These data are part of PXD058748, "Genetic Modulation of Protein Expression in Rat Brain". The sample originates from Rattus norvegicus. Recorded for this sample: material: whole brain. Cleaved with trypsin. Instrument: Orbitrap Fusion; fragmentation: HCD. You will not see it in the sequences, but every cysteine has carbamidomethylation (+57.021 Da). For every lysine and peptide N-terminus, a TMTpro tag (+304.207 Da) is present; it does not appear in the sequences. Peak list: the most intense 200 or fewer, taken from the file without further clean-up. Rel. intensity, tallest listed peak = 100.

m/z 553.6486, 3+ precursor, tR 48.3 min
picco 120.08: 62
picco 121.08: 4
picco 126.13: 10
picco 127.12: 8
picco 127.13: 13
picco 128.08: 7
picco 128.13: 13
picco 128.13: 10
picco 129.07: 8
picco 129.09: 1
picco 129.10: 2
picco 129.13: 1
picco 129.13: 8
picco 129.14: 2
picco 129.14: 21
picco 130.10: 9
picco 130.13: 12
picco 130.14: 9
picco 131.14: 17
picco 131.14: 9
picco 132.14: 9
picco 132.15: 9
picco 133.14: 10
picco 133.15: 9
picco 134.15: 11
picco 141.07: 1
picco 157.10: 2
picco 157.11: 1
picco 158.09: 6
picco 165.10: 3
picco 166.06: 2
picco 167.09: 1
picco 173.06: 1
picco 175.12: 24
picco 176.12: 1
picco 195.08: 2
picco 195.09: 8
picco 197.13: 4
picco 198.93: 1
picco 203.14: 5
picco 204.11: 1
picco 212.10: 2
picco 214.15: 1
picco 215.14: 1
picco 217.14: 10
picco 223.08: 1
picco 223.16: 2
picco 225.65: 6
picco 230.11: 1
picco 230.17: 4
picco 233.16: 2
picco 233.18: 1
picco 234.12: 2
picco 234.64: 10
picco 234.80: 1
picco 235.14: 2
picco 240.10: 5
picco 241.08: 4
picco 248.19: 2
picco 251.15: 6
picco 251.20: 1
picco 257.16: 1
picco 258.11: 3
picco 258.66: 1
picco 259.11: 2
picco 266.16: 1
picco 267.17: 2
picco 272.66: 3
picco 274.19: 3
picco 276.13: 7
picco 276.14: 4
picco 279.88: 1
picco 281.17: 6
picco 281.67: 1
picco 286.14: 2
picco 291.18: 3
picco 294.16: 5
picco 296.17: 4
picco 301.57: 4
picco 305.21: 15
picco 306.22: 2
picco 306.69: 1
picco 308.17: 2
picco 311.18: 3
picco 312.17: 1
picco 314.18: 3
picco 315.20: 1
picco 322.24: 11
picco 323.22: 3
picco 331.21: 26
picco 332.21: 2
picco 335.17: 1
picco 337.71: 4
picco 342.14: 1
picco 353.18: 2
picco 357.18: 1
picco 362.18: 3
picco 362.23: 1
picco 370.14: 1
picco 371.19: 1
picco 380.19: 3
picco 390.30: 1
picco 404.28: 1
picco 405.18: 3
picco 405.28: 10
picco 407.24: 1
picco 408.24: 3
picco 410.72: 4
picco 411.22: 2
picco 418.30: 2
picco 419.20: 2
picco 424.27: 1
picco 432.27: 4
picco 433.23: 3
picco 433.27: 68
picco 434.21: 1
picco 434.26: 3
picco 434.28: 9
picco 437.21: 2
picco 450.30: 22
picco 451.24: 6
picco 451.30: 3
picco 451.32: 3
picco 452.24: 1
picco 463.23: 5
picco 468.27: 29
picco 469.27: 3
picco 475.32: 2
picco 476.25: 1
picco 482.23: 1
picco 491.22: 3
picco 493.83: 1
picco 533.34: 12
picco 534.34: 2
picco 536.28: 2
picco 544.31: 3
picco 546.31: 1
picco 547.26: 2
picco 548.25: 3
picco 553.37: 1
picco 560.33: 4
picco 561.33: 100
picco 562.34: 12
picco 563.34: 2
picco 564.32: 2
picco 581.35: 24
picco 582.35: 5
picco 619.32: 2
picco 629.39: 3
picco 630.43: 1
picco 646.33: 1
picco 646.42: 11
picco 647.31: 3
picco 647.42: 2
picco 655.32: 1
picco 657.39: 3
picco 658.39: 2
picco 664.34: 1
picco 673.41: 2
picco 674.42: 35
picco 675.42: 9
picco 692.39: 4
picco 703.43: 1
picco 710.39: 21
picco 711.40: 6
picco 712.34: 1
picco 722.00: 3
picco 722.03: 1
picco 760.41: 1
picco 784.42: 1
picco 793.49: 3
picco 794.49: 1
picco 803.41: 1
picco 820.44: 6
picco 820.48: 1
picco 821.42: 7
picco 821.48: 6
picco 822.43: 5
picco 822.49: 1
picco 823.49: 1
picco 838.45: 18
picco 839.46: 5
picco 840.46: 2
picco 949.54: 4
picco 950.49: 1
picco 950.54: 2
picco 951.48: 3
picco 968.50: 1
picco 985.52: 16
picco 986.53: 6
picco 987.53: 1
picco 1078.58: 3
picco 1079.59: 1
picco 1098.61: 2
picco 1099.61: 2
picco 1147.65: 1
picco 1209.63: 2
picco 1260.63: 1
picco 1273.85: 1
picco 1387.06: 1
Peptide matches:
1. QQLFQELHGVR - secure, 99%
Molecular formula: C68[13C]7H120N20[15N]2O20
Error: +0.9 ppm
Intensity explained: 78%
Protein: Chaperone Ric-8A (Ric8a, Q80ZG1)
Residues: 180-190
Protein's organism: Rattus norvegicus
Neutral mass: 1657.924 Da
Order not fixed by the main ion series: none
Fragment assignments:
immonium F	120.08
immonium F iso1	121.08
reporter	126.13
reporter	127.12
reporter	127.13
reporter	128.13
reporter	128.13
int GV-CO	129.10
reporter	129.13
reporter	129.13
reporter	129.14
reporter	129.14
reporter	130.13
reporter	130.14
reporter	131.14
reporter	131.14
reporter	132.14
reporter	132.15
reporter	133.14
reporter	133.15
reporter	134.15
int GV	157.10
y1-H2O	157.11
y1-NH3	158.09
int HG-CO	167.09
y1	175.12
y1 iso1	176.12
int HG	195.09
int LH-CO	223.16
int QE-CO	230.11
y4²⁺	234.64
y4²⁺ iso1	235.14
int QE-H2O	240.10
int LH	251.15
y2-NH3	257.16
int QE	258.11
y2	274.19
int FQ	276.13
y5²⁺	291.18
int HGV	294.16
whole tag	305.21
whole tag iso1	306.22
int LHG	308.17
y3-NH3	314.18
y3	331.21
y3 iso1	332.21
int QEL-H2O	353.18
int ELH-H2O	362.18
int QEL	371.19
int ELH	380.19
int FQE	405.18
a1	405.28
int LHGV	407.24
y7-H2O²⁺	410.72
y7-NH3²⁺	411.22
b1	433.27
b1 iso1	434.28
int ELHG	437.21
y4-NH3	451.24
y4-NH3 iso1	452.24
y4	468.27
y4 iso1	469.27
a2	533.34
a2 iso1	534.34
b2-NH3	544.31
b2	561.33
b2 iso1	562.34
b2 iso2	563.34
y5-NH3	564.32
y5	581.35
y5 iso1	582.35
a3	646.42
a3 iso1	647.42
b3-NH3	657.39
b3-NH3 iso1	658.39
b3	674.42
b3 iso1	675.42
y6-H2O	692.39
y6	710.39
y6 iso1	711.40
a4	793.49
a4 iso1	794.49
y7-H2O	820.44
y7-NH3	821.42
b4	821.48
y7-NH3 iso1	822.43
b4 iso1	822.49
b4 iso2	823.49
y7	838.45
y7 iso1	839.46
y7 iso2	840.46
b5	949.54
b5 iso1	950.54
y8	985.52
y8 iso1	986.53
y8 iso2	987.53
b6	1078.58
b6 iso1	1079.59
y9	1098.61
y9 iso1	1099.61
y10-NH3	1209.63